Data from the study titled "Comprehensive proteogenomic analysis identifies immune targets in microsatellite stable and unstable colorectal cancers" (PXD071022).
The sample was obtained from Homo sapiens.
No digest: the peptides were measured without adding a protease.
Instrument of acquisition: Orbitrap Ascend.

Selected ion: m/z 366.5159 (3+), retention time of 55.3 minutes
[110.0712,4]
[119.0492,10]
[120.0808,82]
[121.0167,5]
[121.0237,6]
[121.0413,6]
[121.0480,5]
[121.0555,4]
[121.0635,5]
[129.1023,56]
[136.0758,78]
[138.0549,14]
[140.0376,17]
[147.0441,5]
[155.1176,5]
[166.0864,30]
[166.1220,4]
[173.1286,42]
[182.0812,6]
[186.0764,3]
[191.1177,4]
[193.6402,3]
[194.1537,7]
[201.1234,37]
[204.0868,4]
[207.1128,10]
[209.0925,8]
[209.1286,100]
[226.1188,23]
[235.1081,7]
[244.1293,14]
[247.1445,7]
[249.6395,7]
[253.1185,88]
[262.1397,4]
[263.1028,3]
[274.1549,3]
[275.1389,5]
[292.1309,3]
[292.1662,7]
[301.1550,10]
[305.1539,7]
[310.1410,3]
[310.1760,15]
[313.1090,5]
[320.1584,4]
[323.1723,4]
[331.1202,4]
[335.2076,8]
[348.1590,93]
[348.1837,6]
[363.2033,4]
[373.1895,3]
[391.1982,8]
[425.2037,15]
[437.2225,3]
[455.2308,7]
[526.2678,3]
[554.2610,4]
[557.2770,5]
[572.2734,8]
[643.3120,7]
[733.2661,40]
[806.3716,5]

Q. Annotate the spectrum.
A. imm. F 120.0808; imm. Y 136.0758; y1+ 182.0812; b2-H2O+ 274.1549; b2-NH3+ 275.1389; b2+ 292.1662; y2+ 310.1760; int. KYA 363.2033; int. FDK 391.1982; y3+ 425.2037; b3-H2O+ 437.2225; b3+ 455.2308; b4+ 526.2678; y4-H2O+ 554.2610; y4+ 572.2734; y5+ 643.3120; y6+ 806.3716

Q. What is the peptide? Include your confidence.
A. YKYAFDKY
Match probability: 99%

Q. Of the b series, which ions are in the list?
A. b2, b3 and b4.